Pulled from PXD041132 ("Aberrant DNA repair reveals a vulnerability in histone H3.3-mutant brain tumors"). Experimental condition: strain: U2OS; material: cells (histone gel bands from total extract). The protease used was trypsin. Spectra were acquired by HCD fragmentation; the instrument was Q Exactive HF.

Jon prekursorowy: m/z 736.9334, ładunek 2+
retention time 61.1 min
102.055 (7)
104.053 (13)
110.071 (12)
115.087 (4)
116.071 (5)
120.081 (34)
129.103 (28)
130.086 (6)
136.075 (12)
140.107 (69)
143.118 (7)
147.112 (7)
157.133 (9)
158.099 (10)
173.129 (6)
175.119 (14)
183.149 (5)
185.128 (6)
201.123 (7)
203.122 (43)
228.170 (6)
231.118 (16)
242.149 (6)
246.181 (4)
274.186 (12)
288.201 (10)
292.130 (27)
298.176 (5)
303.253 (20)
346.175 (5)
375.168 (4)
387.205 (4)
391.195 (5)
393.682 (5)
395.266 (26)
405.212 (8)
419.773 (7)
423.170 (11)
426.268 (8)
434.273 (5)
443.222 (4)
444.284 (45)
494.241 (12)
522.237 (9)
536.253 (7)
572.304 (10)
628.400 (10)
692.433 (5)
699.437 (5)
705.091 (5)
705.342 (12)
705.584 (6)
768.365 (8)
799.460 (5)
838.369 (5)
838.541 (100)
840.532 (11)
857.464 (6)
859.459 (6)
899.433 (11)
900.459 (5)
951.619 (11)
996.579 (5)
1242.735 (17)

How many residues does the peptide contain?
A total of 13 residues.

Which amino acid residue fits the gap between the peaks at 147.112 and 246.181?
Here the gap is 99.069, a match for valine (V) with its residue mass of 99.068.

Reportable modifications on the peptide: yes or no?
Yes, the peptide bears propionylation on K9.

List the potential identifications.
MVSGFIPLK[+56.0262]PTVK
Confidence: 90%

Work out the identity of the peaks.
imm. M 104.053
imm. F 120.081
y1-H2O 129.103
y1-NH3 130.086
y1 147.112
int(TV-CO) 173.129
int(TV) 201.123
a2 203.122
y2-H2O 228.170
b2 231.118
y2 246.181
int(SGF) 292.130
int(PTV) 298.176
b4 375.168
int(VSGF) 391.195
int(PLK[+56.0262]) 395.266
int(SGFI) 405.212
y7^2 419.773
y4-H2O 426.268
y4 444.284
a5 494.241
b5 522.237
y5 628.400
int(PLK[+56.0262]PTV) 692.433
y7 838.541
y8 951.619
y11 1242.735

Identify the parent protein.
Pregnancy zone protein (PZP, P20742), residues 1391 to 1403 (shared; other genes: 2).

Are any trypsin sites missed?
None present.

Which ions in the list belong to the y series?
y1, y2, y4, y5, y7, y8 and y11.

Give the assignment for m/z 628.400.
That peak, m/z 628.400, is y5: the last 5 residues (KPTVK), charge 1+.